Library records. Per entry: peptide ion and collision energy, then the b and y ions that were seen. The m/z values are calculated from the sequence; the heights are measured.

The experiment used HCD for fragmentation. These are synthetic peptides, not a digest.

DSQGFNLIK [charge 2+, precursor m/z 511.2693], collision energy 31
147.1128|370 "y1"
203.0663|160 "b2"
260.1969|200 "y2"
331.1248|20 "b3"
373.2809|90 "y3"
388.1463|40 "b4"
410.2398|20 "y7(2+)"
487.3239|130 "y4"
634.3923|140 "y5"
691.4138|999 "y6"
819.4723|200 "y7"

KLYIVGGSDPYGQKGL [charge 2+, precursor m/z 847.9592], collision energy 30
242.1863|177 "b2"
317.2183|458 "y3"
405.2496|302 "b3"
445.2769|42 "y4"
502.2984|208 "y5"
518.3337|354 "b4"
617.4021|406 "b5"
665.3617|31 "y6"
674.4236|94 "b6"
731.4450|42 "b7"
762.4145|999 "y7"
782.4119|156 "b15(2+)"
818.4771|52 "b8"
933.5040|541 "b9"
964.4734|42 "y9"
1021.4949|125 "y10"
1078.5164|625 "y11"
1177.5848|458 "y12"
1193.6201|146 "b11"
1250.6416|62 "b12"
1290.6688|156 "y13"
1378.7002|135 "b13"
1453.7322|104 "y14"

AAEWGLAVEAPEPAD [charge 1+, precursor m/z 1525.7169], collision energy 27
302.1347|290 "y3"
458.2034|20 "b4"
515.2249|40 "b5"
528.2300|480 "y5"
599.2672|450 "y6"
628.3090|300 "b6"
699.3461|509 "b7"
728.3098|160 "y7"
798.4145|529 "b8"
827.3781|120 "y8"
898.4153|90 "y9"
927.4570|589 "b9"
998.4942|999 "b10"
1011.4993|30 "y10"
1068.5208|60 "y11"
1095.5470|40 "b11"
1224.5895|150 "b12"
1254.6001|50 "y12"
1392.6794|50 "b14"

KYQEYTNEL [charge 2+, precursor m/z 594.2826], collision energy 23
132.1019|450 "y1"
261.1445|130 "y2"
292.1656|90 "b2"
356.6687|10 "b5(2+)"
375.1874|120 "y3"
407.1925|50 "b6(2+)"
420.2242|290 "b3"
464.2140|70 "b7(2+)"
476.2351|130 "y4"
528.7353|659 "b8(2+)"
549.2667|270 "b4"
639.2985|90 "y5"
712.3301|559 "b5"
768.3410|60 "y6"
813.3777|460 "b6"
896.3996|20 "y7"
927.4207|709 "b7"
1056.4633|999 "b8"

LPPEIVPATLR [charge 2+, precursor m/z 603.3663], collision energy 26
211.1441|220 "b2"
437.2395|20 "b4"
498.2979|190 "y9(2+)"
546.8242|999 "y10(2+)"
550.3235|30 "b5"
557.3406|80 "y5"
649.3920|30 "b6"
656.4090|50 "y6"
769.4930|30 "y7"
898.5356|20 "y8"
995.5884|430 "y9"

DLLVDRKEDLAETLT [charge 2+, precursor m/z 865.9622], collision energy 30
120.0655|30 "y1"
229.1183|999 "b2"
233.1496|190 "y2"
334.1973|50 "y3"
342.2024|759 "b3"
441.2708|140 "b4"
463.2399|50 "y4"
485.2718|60 "b8(2+)"
534.2770|30 "y5"
542.7853|170 "b9(2+)"
556.2977|40 "b5"
588.3170|10 "y10(2+)"
599.3273|110 "b10(2+)"
634.8459|120 "b11(2+)"
647.3610|20 "y6"
695.3646|20 "y12(2+)"
699.3672|400 "b12(2+)"
712.3988|90 "b6"
749.8910|619 "b13(2+)"
751.9067|30 "y13(2+)"
806.4330|320 "b14(2+)"
808.4487|50 "y14(2+)"
840.4938|70 "b7"
969.5364|160 "b8"
1019.5255|10 "y9"
1084.5634|300 "b9"
1175.6266|50 "y10"
1197.6473|200 "b10"
1268.6844|220 "b11"
1290.6536|70 "y11"
1389.7220|50 "y12"
1397.7271|230 "b12"
1498.7748|50 "b13"
1502.8060|10 "y13"

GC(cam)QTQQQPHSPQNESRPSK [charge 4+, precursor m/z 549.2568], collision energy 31
218.0594|589 "b2"
287.6690|60 "y5(2+)"
331.1976|70 "y3"
346.1180|60 "b3"
455.2286|130 "y12(3+)"
521.7675|420 "y9(2+)"
565.2834|310 "y10(2+)"
574.3307|220 "y5"
583.2872|110 "y15(3+)"
616.9697|260 "y16(3+)"
633.8129|260 "y11(2+)"
682.3393|999 "y12(2+)"
703.3734|80 "y6"
746.3686|140 "y13(2+)"
810.3979|240 "y14(2+)"
817.4163|220 "y7"
874.4272|90 "y15(2+)"
1042.5276|320 "y9"
1129.5596|90 "y10"

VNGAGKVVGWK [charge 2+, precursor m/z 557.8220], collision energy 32
147.1128|400 "y1"
214.1186|310 "b2"
271.1401|230 "b3"
333.1921|90 "y2"
342.1772|40 "b4"
387.2371|40 "y7(2+)"
390.2136|230 "y3"
422.7556|80 "y8(2+)"
451.2664|470 "y9(2+)"
489.2820|230 "y4"
508.2878|999 "y10(2+)"
527.2936|80 "b6"
588.3504|210 "y5"
626.3621|70 "b7"
716.4454|40 "y6"
725.4304|50 "b8"
773.4669|370 "y7"
782.4519|30 "b9"
844.5040|130 "y8"
901.5254|639 "y9"
968.5312|60 "b10"
1015.5684|200 "y10"

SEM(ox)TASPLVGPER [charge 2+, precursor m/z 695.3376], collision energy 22
175.1190|30 "y1"
217.0819|60 "b2"
364.1173|180 "b3"
401.2143|90 "y3"
458.2358|999 "y4"
465.1650|170 "b4"
536.2021|370 "b5"
557.3042|150 "y5"
587.3002|549 "y11(2+)"
623.2341|350 "b6"
651.8215|20 "y12(2+)"
670.3882|30 "y6"
767.4410|809 "y7"
833.3710|60 "b8"
854.4730|779 "y8"
925.5101|200 "y9"
932.4393|250 "b9"
989.4608|30 "b10"
1026.5579|210 "y10"
1173.5933|30 "y11"

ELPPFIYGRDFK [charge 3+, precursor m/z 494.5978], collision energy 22
243.1339|82 "b2"
294.1812|82 "y2"
393.2007|14 "y6(2+)"
449.7427|14 "y7(2+)"
523.2769|27 "y8(2+)"
571.8033|356 "y9(2+)"
620.3297|999 "y10(2+)"

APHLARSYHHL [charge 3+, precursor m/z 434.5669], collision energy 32
132.1019|110 "y1"
136.0781|20 "immonium Y"
169.0972|220 "b2"
269.1608|739 "y2"
306.1561|100 "b3"
406.2197|60 "y3"
442.2303|400 "y7(2+)"
448.7405|20 "b8(2+)"
498.7723|589 "y8(2+)"
517.2700|120 "b9(2+)"
567.3018|999 "y9(2+)"
585.7994|30 "b10(2+)"
615.8282|190 "y10(2+)"
656.3151|20 "y5"
883.4533|180 "y7"
896.4737|100 "b8"
996.5374|100 "y8"
1033.5326|100 "b9"

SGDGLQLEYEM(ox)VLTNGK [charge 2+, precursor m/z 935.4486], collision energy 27
145.0608|118 "b2"
147.1128|294 "y1"
204.1343|646 "y2"
260.0877|176 "b3"
317.1092|823 "b4"
318.1772|411 "y3"
419.2249|823 "y4"
430.1932|999 "b5"
532.3090|529 "y5"
558.2518|646 "b6"
631.3774|118 "y6"
671.3359|646 "b7"
778.4128|294 "y7"
800.3785|411 "b8"
863.4218|176 "y15(2+)"
907.4553|176 "y8"
1070.5187|470 "y9"
1199.5613|411 "y10"
1239.5198|176 "b11"
1312.6454|411 "y11"